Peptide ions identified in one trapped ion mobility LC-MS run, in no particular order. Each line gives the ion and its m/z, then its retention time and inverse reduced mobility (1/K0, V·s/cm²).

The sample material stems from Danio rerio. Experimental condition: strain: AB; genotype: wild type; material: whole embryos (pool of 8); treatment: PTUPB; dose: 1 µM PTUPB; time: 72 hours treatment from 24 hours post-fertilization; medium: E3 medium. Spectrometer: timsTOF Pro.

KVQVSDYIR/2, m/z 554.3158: 29.0 min, 1/K0 0.868
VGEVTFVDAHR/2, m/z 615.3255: 29.8 min, 1/K0 0.919
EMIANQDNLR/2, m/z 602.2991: 26.6 min, 1/K0 0.891
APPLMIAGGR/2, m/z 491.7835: 34.9 min, 1/K0 0.794
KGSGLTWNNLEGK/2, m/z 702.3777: 33.4 min, 1/K0 0.933
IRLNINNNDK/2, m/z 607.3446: 26.1 min, 1/K0 0.898
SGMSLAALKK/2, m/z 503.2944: 29.3 min, 1/K0 0.825
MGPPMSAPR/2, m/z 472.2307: 27.2 min, 1/K0 0.750
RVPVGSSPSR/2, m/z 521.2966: 18.8 min, 1/K0 0.809
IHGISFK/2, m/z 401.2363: 28.2 min, 1/K0 0.723
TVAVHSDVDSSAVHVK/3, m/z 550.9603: 25.2 min, 1/K0 0.827
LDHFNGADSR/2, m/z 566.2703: 20.8 min, 1/K0 0.861
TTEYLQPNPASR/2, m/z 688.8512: 27.5 min, 1/K0 0.925
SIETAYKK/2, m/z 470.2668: 19.5 min, 1/K0 0.791
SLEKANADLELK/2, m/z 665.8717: 29.8 min, 1/K0 0.956
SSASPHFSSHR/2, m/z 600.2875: 17.8 min, 1/K0 0.866
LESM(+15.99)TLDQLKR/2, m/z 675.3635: 28.2 min, 1/K0 0.953
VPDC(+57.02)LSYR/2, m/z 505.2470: 27.9 min, 1/K0 0.814
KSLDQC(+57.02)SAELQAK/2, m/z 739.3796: 23.4 min, 1/K0 0.982
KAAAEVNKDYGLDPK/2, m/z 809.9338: 24.2 min, 1/K0 1.067
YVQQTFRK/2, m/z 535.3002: 20.6 min, 1/K0 0.841
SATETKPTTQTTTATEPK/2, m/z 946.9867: 19.9 min, 1/K0 1.115
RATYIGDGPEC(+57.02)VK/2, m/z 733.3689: 25.9 min, 1/K0 0.968
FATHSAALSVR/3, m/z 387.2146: 26.7 min, 1/K0 0.714
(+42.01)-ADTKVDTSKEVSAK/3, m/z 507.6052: 22.0 min, 1/K0 0.766
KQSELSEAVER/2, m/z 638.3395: 23.0 min, 1/K0 0.910
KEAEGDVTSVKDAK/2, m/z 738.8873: 18.9 min, 1/K0 0.976
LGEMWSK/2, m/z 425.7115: 29.9 min, 1/K0 0.745
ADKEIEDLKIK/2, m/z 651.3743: 27.9 min, 1/K0 0.945
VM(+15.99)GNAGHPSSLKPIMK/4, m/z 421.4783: 25.3 min, 1/K0 0.769
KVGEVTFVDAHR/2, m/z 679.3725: 27.4 min, 1/K0 0.948
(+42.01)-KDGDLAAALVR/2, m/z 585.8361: 58.0 min, 1/K0 0.885
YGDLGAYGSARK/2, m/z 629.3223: 24.7 min, 1/K0 0.951
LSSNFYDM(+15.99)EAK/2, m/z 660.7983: 29.4 min, 1/K0 0.920
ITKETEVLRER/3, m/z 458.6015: 22.6 min, 1/K0 0.757
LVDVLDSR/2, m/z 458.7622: 34.1 min, 1/K0 0.786
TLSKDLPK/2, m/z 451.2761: 22.5 min, 1/K0 0.806
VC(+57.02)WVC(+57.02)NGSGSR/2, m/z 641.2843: 27.4 min, 1/K0 0.880
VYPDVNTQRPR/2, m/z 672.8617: 23.9 min, 1/K0 0.952
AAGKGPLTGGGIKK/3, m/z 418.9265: 20.6 min, 1/K0 0.740
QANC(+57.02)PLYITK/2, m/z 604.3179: 30.4 min, 1/K0 0.876
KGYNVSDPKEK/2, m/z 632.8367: 18.2 min, 1/K0 0.893
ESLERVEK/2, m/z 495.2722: 19.6 min, 1/K0 0.823
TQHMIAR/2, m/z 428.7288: 17.8 min, 1/K0 0.759
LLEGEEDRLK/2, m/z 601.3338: 26.9 min, 1/K0 0.919
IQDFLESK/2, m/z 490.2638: 33.2 min, 1/K0 0.793
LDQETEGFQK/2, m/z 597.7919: 23.6 min, 1/K0 0.873
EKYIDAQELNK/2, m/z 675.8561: 26.5 min, 1/K0 0.923
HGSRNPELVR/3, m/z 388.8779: 19.1 min, 1/K0 0.733
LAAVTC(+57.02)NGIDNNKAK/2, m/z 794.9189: 24.4 min, 1/K0 1.071
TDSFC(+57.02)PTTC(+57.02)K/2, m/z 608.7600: 24.0 min, 1/K0 0.871
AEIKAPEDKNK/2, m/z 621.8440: 17.9 min, 1/K0 0.903
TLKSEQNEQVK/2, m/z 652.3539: 17.5 min, 1/K0 0.940
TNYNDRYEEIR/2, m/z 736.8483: 24.6 min, 1/K0 0.986
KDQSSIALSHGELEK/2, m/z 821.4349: 25.8 min, 1/K0 1.044
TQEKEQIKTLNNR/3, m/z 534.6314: 20.0 min, 1/K0 0.813
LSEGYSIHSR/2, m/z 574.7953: 23.1 min, 1/K0 0.897
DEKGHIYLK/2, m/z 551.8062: 23.8 min, 1/K0 0.834
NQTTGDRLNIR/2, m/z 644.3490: 23.5 min, 1/K0 0.929
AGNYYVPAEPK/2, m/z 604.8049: 29.0 min, 1/K0 0.874
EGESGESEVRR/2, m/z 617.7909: 16.5 min, 1/K0 0.872
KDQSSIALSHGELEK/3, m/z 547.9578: 25.8 min, 1/K0 0.837
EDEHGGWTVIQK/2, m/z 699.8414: 30.1 min, 1/K0 0.940
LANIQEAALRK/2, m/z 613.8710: 28.3 min, 1/K0 0.912
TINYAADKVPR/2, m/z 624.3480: 26.0 min, 1/K0 0.947
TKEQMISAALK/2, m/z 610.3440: 29.0 min, 1/K0 0.888
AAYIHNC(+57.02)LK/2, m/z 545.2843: 23.7 min, 1/K0 0.859
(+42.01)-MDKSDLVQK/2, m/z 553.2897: 27.0 min, 1/K0 0.863
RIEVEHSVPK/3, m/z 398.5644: 22.2 min, 1/K0 0.725